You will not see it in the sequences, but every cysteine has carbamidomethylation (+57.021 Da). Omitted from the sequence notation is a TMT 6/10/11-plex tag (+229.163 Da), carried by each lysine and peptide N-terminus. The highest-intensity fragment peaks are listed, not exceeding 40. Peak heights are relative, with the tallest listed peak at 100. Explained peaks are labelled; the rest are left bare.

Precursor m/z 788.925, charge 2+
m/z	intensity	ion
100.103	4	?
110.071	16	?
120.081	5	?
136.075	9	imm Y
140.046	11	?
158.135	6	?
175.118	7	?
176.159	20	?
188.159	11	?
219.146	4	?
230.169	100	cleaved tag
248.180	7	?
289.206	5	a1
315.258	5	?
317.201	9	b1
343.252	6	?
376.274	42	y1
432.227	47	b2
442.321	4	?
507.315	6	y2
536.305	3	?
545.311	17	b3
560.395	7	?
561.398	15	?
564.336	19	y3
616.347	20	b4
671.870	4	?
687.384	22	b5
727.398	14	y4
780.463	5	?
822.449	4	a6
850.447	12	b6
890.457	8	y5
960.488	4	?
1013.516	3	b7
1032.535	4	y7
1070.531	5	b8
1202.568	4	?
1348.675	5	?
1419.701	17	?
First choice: SDLAAYYGMK
Assignment confidence: 99%
Modified residues: only the fixed ones | Molecular formula: C66[13C]8H115N13[15N]2O20S | Matched intensity: 67% | Bond coverage: 9 of 9 | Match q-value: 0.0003 | Observed mass: 1575.835 Da | Order not fixed by the main ion series: none

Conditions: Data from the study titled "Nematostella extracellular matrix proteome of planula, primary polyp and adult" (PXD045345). Organism of origin: Nematostella vectensis. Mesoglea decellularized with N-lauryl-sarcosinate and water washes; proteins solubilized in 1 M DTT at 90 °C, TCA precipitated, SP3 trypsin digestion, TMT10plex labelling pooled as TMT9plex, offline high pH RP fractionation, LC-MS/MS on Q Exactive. Sample conditions: material: decellularized mesoglea (extracellular matrix). Cleaved with trypsin. Acquired on Q Exactive.